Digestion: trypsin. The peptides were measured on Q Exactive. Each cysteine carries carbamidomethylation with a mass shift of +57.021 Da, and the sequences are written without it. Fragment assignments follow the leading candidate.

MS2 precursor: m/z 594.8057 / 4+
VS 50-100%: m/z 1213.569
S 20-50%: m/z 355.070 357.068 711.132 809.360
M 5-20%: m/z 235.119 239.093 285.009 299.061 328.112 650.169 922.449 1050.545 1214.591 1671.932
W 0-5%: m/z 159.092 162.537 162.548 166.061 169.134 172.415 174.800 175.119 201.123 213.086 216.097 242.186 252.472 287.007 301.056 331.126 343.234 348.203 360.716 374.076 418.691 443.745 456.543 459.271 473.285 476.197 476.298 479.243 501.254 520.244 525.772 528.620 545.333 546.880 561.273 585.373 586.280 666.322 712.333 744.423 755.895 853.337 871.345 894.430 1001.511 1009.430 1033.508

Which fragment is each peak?
y3 at 343.234, y5 at 585.373, y7²⁺ at 443.745, y8 at 1001.511, y8²⁺ at 501.254, y10 at 1213.569, y15²⁺ at 894.430, y18³⁺ at 712.333, b2 at 242.186, b4 at 476.298, b6²⁺ at 360.716, b9 at 1050.545, b9²⁺ at 525.772, b4-NH3 at 459.271, b9-NH3 at 1033.508, internal PDD at 328.112, internal SQD at 331.126, internal PHL at 348.203, internal PHLM at 479.243, imm. W at 159.092

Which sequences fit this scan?
LKPHLMSQDIPDDWDKNPVK
Est. probability: 0.99

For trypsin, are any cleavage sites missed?
Yes; the enzyme missed 1, after K16.

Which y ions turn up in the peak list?
y3, y5, y7, y8, y10, y15 and y18.

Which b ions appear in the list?
b2, b4, b6 and b9.